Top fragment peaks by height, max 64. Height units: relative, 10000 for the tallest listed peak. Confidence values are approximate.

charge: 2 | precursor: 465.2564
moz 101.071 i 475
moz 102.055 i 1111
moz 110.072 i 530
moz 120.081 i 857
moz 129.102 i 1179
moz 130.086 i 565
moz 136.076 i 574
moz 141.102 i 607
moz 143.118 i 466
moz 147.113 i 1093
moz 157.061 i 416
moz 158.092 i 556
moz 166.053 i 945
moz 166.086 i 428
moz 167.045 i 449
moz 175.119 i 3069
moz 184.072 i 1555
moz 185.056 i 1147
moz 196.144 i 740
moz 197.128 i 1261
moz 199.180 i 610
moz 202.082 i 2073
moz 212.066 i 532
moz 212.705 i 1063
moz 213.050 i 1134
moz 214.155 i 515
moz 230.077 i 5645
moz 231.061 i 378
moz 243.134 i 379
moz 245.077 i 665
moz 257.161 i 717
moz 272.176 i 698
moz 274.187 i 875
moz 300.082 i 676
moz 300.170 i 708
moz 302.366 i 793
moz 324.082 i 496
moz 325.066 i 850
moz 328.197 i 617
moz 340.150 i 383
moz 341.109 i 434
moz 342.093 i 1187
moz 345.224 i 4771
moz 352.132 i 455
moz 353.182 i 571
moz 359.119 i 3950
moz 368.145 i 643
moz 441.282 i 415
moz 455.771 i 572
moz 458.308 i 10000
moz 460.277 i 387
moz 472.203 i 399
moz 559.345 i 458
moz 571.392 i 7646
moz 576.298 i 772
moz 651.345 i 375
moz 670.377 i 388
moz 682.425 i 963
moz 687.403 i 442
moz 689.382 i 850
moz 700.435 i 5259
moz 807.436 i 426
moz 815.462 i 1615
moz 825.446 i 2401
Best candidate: NDEIIAVR
Estimated confidence: 0.99
Modified residues: none
Calculated mass: 928.4978 Da
Intensity explained: 65%
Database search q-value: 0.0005
Neutral mass: 928.498 Da
Residues the ladder does not order: none
Explained peaks: 175.12 [y1], 274.19 [y2], 345.22 [y3], 458.31 [y4], 571.39 [y5], 700.44 [y6], 815.46 [y7], 230.08 [b2], 359.12 [b3], 472.20 [b4], 158.09 [y1-NH3], 257.16 [y2-NH3], 328.20 [y3-NH3], 441.28 [y4-NH3], 682.43 [y6-H2O], 212.07 [b2-H2O], 213.05 [b2-NH3], 341.11 [b3-H2O], 342.09 [b3-NH3], 202.08 [a2], 243.13 [int. EI], 245.08 [int. DE], 102.06 [imm. E]

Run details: Origin (species): Legionella pneumophila. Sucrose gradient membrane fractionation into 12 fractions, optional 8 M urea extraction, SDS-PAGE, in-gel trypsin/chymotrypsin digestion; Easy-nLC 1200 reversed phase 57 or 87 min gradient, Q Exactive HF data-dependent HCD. Enzymatic digestion was performed using trypsin. Fragmented by HCD.